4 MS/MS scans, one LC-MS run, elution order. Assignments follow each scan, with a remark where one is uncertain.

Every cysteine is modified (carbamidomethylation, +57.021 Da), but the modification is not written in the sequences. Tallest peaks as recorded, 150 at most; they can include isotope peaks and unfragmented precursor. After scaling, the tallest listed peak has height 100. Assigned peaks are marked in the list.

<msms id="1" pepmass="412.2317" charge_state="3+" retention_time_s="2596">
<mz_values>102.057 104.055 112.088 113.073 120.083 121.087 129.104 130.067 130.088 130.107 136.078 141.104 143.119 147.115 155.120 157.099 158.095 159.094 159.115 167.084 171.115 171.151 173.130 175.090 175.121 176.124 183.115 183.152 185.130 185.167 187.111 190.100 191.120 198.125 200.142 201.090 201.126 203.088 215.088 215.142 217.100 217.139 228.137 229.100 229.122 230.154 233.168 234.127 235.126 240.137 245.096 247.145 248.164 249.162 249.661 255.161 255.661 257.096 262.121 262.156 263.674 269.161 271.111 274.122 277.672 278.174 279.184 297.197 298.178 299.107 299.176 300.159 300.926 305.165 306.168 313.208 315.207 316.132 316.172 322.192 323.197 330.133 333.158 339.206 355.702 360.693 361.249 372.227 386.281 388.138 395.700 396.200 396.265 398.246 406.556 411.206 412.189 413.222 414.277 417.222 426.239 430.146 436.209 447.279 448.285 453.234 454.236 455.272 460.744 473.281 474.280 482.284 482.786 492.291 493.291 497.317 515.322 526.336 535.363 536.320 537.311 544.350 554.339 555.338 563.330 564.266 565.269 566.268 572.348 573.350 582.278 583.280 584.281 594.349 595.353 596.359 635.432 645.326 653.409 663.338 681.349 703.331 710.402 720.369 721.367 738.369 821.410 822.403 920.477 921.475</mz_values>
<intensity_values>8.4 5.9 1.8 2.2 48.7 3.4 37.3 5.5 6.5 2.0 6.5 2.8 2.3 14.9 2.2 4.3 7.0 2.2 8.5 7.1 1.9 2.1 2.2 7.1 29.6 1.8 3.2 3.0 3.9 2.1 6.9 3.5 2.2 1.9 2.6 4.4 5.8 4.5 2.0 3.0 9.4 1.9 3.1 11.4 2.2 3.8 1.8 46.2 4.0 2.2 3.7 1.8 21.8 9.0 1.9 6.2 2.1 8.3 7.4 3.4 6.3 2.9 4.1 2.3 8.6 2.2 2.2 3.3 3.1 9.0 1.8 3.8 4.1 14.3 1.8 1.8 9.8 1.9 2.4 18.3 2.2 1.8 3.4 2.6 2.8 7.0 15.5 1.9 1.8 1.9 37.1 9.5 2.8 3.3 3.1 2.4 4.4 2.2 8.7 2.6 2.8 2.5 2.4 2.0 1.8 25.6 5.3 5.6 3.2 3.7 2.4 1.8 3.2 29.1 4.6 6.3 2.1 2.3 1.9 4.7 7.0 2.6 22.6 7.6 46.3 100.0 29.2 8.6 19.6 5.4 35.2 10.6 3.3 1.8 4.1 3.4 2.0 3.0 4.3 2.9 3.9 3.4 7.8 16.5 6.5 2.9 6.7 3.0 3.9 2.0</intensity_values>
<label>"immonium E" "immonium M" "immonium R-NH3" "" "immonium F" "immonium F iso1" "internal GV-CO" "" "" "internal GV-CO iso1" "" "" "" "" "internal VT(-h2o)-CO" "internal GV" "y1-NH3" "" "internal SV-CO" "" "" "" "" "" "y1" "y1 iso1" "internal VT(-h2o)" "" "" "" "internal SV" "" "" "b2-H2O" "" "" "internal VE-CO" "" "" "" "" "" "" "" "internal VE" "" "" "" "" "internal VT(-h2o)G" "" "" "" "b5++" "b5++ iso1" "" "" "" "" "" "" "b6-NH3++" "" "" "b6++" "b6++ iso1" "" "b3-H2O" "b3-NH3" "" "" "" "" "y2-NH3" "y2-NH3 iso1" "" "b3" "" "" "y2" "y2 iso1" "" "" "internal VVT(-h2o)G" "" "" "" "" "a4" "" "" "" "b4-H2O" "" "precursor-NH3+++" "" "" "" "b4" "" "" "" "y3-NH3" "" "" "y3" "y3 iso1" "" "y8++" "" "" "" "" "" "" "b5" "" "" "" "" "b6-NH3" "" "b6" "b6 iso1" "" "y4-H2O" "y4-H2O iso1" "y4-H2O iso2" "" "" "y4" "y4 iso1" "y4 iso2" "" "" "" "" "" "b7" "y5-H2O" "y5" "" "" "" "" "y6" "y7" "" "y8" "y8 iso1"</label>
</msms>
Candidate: KSVVT(-h2o)GVEMFR (confidence 0.80); else something unlisted (confidence 0.20)

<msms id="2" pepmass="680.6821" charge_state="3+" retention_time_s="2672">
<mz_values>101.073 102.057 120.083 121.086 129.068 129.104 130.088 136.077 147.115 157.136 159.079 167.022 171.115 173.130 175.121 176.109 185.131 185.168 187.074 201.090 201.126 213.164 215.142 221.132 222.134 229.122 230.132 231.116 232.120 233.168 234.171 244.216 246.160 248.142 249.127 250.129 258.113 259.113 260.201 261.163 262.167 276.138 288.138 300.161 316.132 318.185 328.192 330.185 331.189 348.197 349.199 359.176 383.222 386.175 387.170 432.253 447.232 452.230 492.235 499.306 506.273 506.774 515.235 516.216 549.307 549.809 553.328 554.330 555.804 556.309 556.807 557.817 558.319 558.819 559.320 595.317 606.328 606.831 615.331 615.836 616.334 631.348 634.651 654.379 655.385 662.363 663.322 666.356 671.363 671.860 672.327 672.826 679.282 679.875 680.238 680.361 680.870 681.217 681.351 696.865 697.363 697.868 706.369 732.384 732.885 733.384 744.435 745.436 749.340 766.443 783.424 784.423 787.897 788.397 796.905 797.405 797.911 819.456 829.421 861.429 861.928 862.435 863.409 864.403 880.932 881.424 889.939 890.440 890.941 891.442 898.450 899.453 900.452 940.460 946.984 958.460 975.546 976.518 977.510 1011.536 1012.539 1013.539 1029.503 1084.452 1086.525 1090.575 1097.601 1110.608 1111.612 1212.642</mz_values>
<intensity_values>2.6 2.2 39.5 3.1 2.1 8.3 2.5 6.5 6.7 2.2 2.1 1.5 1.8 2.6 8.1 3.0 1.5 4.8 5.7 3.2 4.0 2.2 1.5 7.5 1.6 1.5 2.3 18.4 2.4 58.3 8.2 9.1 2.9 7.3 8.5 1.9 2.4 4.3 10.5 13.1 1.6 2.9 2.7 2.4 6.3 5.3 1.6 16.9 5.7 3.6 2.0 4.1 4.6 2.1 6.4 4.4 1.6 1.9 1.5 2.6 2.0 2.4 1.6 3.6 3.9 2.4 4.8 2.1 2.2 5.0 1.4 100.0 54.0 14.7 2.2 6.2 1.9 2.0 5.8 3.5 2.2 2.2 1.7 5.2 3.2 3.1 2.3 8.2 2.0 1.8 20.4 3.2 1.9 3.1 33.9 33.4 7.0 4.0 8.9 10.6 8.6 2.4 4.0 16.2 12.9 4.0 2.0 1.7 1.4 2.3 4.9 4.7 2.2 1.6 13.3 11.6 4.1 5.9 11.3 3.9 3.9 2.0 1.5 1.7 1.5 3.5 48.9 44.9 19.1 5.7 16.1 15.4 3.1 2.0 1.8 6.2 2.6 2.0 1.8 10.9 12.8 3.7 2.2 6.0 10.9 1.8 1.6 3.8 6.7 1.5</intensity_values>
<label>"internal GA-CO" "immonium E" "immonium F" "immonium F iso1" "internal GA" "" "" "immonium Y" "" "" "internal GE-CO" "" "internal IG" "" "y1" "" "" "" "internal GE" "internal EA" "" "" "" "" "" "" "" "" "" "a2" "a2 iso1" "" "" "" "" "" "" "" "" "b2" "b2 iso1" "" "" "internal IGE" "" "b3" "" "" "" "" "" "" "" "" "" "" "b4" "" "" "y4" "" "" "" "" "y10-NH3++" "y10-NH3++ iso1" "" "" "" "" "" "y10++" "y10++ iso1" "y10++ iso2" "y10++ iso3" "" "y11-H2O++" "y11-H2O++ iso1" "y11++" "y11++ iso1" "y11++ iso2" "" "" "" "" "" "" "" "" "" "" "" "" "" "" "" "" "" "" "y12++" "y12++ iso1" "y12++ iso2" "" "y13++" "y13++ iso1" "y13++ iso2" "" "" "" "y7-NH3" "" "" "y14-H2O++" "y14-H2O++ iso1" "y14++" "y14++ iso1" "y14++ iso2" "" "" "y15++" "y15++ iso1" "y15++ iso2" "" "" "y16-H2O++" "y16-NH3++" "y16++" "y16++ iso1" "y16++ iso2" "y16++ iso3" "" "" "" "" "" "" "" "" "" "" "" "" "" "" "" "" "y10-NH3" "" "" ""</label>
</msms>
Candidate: FIGEEAYDPAYGARPLNR via the M+1 peak (confidence 0.99)
Modifications: none; Calculated monoisotopic mass: 2037.9908 Da; Source protein: Chaperone protein ClpB (clpB, A0A2X0QM83)

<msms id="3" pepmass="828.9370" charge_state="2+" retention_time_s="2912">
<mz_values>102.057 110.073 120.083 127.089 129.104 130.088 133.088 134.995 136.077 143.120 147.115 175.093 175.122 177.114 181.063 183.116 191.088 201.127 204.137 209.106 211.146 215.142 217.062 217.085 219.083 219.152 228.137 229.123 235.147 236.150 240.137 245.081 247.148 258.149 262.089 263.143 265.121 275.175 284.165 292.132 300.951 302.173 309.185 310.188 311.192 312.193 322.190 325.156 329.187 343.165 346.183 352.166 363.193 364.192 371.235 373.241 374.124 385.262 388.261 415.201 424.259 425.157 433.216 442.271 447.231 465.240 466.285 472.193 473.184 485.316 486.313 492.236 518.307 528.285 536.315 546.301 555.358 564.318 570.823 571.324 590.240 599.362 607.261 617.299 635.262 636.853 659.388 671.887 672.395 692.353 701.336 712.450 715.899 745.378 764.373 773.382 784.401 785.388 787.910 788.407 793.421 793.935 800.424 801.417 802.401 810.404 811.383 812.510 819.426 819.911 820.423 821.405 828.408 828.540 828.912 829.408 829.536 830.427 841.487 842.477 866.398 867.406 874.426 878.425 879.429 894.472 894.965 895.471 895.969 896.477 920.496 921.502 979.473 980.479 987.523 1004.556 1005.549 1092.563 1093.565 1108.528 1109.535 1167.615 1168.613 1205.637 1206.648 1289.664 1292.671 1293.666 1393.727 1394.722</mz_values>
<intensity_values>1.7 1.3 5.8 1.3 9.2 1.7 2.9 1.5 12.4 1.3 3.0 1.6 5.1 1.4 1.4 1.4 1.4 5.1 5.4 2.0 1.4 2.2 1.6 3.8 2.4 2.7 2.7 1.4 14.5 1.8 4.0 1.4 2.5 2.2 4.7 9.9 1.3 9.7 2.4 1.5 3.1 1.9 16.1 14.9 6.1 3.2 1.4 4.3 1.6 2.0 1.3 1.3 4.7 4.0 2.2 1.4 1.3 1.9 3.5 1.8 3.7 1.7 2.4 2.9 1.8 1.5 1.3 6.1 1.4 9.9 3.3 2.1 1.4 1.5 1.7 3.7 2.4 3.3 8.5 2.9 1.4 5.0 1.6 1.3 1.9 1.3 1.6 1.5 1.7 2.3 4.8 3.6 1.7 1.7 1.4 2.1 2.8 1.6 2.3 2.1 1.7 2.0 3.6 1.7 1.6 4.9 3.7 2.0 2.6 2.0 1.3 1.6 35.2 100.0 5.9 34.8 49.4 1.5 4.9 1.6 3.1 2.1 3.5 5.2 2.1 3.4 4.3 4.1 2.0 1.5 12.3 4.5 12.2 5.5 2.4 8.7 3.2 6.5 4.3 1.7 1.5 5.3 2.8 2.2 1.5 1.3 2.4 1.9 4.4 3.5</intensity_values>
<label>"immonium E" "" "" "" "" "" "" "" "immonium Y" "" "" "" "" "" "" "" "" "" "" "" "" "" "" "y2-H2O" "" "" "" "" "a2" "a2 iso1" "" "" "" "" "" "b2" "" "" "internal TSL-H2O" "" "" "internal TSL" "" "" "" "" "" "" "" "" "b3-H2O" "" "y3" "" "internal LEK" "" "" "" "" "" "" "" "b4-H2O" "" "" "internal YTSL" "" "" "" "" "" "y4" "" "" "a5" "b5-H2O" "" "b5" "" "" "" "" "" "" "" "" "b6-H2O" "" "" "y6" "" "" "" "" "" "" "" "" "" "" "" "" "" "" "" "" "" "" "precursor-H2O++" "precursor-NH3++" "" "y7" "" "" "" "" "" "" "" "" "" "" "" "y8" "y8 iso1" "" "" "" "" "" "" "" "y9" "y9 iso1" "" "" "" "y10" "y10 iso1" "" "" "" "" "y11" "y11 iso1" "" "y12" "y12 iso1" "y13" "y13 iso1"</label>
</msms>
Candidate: VYTSLITGESLEKES via the M+1 peak (confidence 0.99)
Modifications: none; Calculated monoisotopic mass: 1654.8301 Da

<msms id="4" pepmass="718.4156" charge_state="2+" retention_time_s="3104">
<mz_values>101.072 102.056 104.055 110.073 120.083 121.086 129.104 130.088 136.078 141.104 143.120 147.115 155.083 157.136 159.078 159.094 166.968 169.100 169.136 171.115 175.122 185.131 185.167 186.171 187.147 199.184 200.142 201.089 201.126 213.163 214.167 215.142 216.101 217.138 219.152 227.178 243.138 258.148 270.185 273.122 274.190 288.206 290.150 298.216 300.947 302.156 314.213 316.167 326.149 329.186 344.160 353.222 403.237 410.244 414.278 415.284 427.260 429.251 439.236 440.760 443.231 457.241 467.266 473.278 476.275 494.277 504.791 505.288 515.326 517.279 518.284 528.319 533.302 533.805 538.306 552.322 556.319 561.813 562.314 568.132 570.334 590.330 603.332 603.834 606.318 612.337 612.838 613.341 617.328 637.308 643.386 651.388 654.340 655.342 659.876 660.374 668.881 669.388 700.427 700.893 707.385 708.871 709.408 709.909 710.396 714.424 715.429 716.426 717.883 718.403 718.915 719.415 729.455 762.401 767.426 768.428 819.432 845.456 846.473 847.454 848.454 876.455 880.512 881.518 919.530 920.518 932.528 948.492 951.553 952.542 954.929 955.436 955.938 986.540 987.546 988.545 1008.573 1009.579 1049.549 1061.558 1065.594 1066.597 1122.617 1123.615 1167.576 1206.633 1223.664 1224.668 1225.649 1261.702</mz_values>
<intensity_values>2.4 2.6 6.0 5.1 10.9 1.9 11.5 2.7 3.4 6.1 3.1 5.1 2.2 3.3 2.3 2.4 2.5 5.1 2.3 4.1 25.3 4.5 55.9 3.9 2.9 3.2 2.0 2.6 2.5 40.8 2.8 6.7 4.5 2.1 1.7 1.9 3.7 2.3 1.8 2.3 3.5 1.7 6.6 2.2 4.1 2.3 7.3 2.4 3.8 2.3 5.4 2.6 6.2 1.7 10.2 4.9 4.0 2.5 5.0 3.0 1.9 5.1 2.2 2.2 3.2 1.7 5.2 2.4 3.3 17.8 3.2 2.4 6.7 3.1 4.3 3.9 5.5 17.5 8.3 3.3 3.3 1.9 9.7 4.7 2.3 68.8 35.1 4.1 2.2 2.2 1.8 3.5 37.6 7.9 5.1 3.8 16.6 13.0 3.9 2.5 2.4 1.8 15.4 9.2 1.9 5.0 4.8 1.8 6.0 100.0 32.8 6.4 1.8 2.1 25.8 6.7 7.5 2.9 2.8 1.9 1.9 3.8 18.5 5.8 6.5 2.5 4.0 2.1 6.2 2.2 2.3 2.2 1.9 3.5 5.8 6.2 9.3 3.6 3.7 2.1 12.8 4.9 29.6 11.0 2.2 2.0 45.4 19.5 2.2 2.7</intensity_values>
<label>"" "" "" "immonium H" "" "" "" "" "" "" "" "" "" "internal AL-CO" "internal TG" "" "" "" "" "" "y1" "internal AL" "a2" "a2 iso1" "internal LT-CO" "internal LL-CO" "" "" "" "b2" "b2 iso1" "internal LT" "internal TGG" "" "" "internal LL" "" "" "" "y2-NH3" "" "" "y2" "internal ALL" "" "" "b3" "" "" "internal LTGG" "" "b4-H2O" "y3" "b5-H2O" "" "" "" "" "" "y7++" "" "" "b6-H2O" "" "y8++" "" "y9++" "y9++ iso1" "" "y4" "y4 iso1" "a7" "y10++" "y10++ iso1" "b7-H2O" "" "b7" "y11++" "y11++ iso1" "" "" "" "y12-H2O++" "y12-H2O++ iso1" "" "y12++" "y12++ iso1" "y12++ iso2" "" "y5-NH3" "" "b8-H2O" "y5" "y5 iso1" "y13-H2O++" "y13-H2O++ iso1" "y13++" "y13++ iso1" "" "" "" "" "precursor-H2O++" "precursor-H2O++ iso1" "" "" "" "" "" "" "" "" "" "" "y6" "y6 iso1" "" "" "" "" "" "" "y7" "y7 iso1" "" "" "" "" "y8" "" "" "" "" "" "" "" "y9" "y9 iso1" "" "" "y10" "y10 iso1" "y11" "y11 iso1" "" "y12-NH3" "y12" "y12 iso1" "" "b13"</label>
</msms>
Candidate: VLTGGGALLHNIDR (confidence 0.99)
Modifications: none; Calculated monoisotopic mass: 1434.7943 Da; Source protein: Cell shape-determining protein MreB (mreB, A0A1D2KDI7); Cleavage: one end was not made by the enzyme

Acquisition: Sample details: material: bacterial cells; medium: meat simulation medium; time: exponential growth phase. The peptides come from proteins digested with trypsin. Instrument: Q Exactive HF-X (fragmentation by HCD).